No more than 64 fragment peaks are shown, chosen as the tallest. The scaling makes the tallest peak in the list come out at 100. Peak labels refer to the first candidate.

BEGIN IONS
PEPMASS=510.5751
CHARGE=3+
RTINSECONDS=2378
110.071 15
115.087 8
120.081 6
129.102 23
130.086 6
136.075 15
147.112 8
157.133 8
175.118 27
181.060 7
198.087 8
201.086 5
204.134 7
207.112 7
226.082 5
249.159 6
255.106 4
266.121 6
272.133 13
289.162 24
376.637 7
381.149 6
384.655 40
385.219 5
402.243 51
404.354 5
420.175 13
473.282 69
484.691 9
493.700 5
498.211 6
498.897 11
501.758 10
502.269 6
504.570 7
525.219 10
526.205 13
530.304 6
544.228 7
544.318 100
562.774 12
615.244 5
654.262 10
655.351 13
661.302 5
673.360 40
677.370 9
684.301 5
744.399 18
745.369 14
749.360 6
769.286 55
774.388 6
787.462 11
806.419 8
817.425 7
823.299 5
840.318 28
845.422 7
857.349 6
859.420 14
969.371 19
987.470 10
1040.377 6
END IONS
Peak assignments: 175.118 = y1 +R, 289.162 = y2 +N, 402.243 = y3 +I, 473.282 = y4 +A, 544.318 = y5 +A, 673.360 = y6 +E, 744.399 = y7 +A, 859.420 = y8 +D, 562.774 = y10++ +HQ, 857.349 = b7, 493.700 = b8++ +E, 272.133 = y2-NH3, 385.219 = y3-NH3, 655.351 = y6-H2O, 226.082 = b2-NH3, 525.219 = b4-H2O, 526.205 = b4-NH3, 654.262 = b5-NH3, 769.286 = b6-NH3, 384.655 = b6-H2O++, 840.318 = b7-NH3, 420.175 = b7-H2O++, 969.371 = b8-NH3, 484.691 = b8-H2O++, 504.570 = prec-H2O+++, 201.086 = int(AE), 266.121 = int(HQ), 381.149 = int(HQD), 110.071 = immonium H, 136.075 = immonium Y
Proposed peptide: QNYHQDAEAAINR [99%]
Chemical formula: C63H96N22O23
Precursor mass error: +1.0 ppm
Matched intensity: 72%
Bonds covered: 9 of 12
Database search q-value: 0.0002
From protein: Ferritin heavy chain (Fth1, P09528)

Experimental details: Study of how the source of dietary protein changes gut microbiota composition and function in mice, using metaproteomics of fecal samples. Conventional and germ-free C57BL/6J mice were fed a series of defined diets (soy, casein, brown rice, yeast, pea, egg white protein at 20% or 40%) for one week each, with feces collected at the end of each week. Recorded for this sample: strain: C57BL/6J; material: feces; treatment: 20% casein protein diet. The enzyme used for digestion was trypsin. Measured on Q Exactive HF (HCD).